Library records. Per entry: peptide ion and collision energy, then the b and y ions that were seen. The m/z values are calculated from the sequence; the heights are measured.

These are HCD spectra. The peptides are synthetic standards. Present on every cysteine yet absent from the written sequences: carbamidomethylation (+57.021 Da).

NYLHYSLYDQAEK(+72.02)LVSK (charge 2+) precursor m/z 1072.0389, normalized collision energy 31
147.11   691 (y1)
234.14   999 (y2)
278.11   483 (b2)
333.21   456 (y3)
391.20   302 (b3)
528.26   826 (b4)
646.41   496 (y5)
649.30   155 (b10^2+)
691.32   559 (b5)
778.35   465 (b6)
808.41   180 (y13^2+)
846.49   120 (y7)
849.39   92 (b13^2+)
876.94   799 (y14^2+)
891.44   359 (b7)
905.94   185 (b14^2+)
933.49   144 (y15^2+)
955.47   141 (b15^2+)
974.55   287 (y8)
1089.58   390 (y9)
1169.53   393 (b9)
1252.64   294 (y10)
1297.58   117 (b10)
1365.73   41 (y11)
1368.62   72 (b11)
1452.76   638 (y12)
1497.66   148 (b12)
1615.82   224 (y13)
1697.78   107 (b13)
1752.88   384 (y14)
1810.86   34 (b14)

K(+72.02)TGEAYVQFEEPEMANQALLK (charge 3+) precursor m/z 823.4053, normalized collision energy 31
147.11   412 (y1)
187.14   127 (y3^2+)
260.20   169 (y2)
302.17   127 (b2)
361.67   58 (b6^2+)
373.28   115 (y3)
411.21   181 (b7^2+)
444.32   66 (y4)
488.24   115 (b4)
548.77   49 (b9^2+)
557.80   560 (y10^2+)
559.27   135 (b5)
572.38   50 (y5)
686.42   381 (y6)
722.34   509 (b6)
726.34   5 (b12^2+)
757.46   216 (y7)
760.38   33 (y13^2+)
821.40   222 (b7)
888.50   306 (y8)
891.90   17 (b15^2+)
949.46   388 (b8)
955.47   18 (y16^2+)
1017.54   216 (y9)
1105.01   7 (b19^2+)
1114.59   999 (y10)
1225.57   5 (b10)
1243.64   214 (y11)
1354.62   9 (b11)
1372.68   117 (y12)
1519.75   73 (y13)

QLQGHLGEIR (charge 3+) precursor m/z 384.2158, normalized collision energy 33
175.12   585 (y1)
242.15   36 (b2)
288.20   719 (y2)
362.71   140 (y6^2+)
367.70   13 (b7^2+)
417.25   62 (y3)
455.25   16 (y8^2+)
474.27   999 (y4)
587.35   799 (y5)
724.41   76 (y6)
734.39   24 (b7)
781.43   88 (y7)

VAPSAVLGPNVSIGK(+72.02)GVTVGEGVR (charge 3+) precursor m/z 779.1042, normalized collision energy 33
171.11   77 (b2)
175.12   243 (y1)
274.19   21 (y2)
331.21   177 (y3)
355.20   294 (b4)
426.23   151 (b5)
460.25   67 (y4)
517.27   503 (y5)
525.30   232 (b6)
537.30   21 (y10^2+)
616.34   248 (y6)
622.35   45 (y12^2+)
638.39   126 (b7)
695.41   43 (b8)
717.39   724 (y7)
816.46   204 (y8)
820.95   33 (y16^2+)
873.48   999 (y9)
906.50   74 (b10)
1005.57   62 (b11)
1073.59   193 (y10)
1092.60   66 (b12)
1130.62   720 (y11)
1205.69   27 (b13)
1243.70   146 (y12)
1262.71   34 (b14)
1330.73   223 (y13)
1429.80   25 (y14)

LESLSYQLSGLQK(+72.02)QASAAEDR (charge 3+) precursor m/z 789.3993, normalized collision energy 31
175.12   105 (y1)
243.13   78 (b2)
290.15   71 (y2)
324.65   20 (y6^2+)
330.17   999 (b3)
419.19   13 (y3)
443.25   43 (b4)
490.23   41 (y4)
524.26   61 (y9^2+)
530.28   7 (b5)
561.26   112 (y5)
588.29   91 (y10^2+)
648.29   211 (y6)
673.34   65 (y12^2+)
693.35   36 (b6)
719.33   335 (y7)
773.40   3 (y14^2+)
821.40   28 (b7)
847.39   202 (y8)
918.96   12 (y16^2+)
934.49   4 (b8)
1019.02   11 (y18^2+)
1039.03   4 (b19^2+)
1047.51   61 (y9)
1078.54   24 (b10)
1127.05   9 (y20^2+)
1175.57   35 (y10)
1191.63   40 (b11)
1319.68   5 (b12)
1345.67   18 (y12)
1545.79   10 (y14)

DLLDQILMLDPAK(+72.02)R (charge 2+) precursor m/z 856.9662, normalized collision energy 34
175.12   137 (y1)
229.12   248 (b2)
342.20   93 (b3)
375.24   10 (y2)
457.23   70 (b4)
543.32   999 (y4)
585.29   90 (b5)
658.35   128 (y5)
698.37   69 (b6)
771.44   123 (y6)
799.45   128 (y13^2+)
811.46   17 (b7)
902.48   226 (y7)
1015.56   407 (y8)
1128.64   113 (y9)
1256.70   44 (y10)
1371.73   89 (y11)

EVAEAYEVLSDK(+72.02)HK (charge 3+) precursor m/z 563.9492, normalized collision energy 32
147.11   899 (y1)
229.12   531 (b2)
242.65   18 (y3^2+)
284.17   260 (y2)
343.68   85 (y5^2+)
400.22   447 (y6^2+)
429.20   232 (b4)
449.75   269 (y7^2+)
484.29   207 (y3)
514.27   605 (y8^2+)
595.81   207 (y9^2+)
599.31   190 (y4)
631.32   268 (y10^2+)
663.30   100 (b6)
686.35   999 (y5)
695.85   204 (y11^2+)
731.36   271 (y12^2+)
792.34   8 (b7)
799.43   716 (y6)
898.50   476 (y7)
1027.54   322 (y8)
1091.53   11 (b10)
1190.61   146 (y9)
1261.64   50 (y10)

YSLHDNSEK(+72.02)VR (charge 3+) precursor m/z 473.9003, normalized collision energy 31
175.12   999 (y1)
237.66   24 (y3^2+)
251.10   73 (b2)
274.19   59 (y2)
308.64   8 (b5^2+)
365.66   16 (b6^2+)
409.18   89 (b7^2+)
528.76   325 (y8^2+)
585.30   110 (y9^2+)
603.35   191 (y4)
616.27   45 (b5)
628.82   280 (y10^2+)
730.32   49 (b6)
804.42   103 (y6)
817.35   62 (b7)
919.45   137 (y7)
946.39   13 (b8)
1056.51   3 (y8)

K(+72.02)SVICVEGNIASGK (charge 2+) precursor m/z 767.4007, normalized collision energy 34
147.11   439 (y1)
204.13   757 (y2)
288.16   270 (b2)
291.17   999 (y3)
1387.69   259 (b13)

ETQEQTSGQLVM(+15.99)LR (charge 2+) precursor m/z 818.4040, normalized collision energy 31
175.12   999 (y1)
231.10   104 (b2)
288.20   169 (y2)
359.16   88 (b3)
435.24   176 (y3)
488.20   60 (b4)
534.31   65 (y4)
616.26   93 (b5)
647.39   194 (y5)
703.36   45 (y12^2+)
717.30   21 (b6)
832.47   109 (y7)
919.50   442 (y8)
1020.55   279 (y9)
1148.61   108 (y10)
1277.65   172 (y11)
1348.60   20 (b12)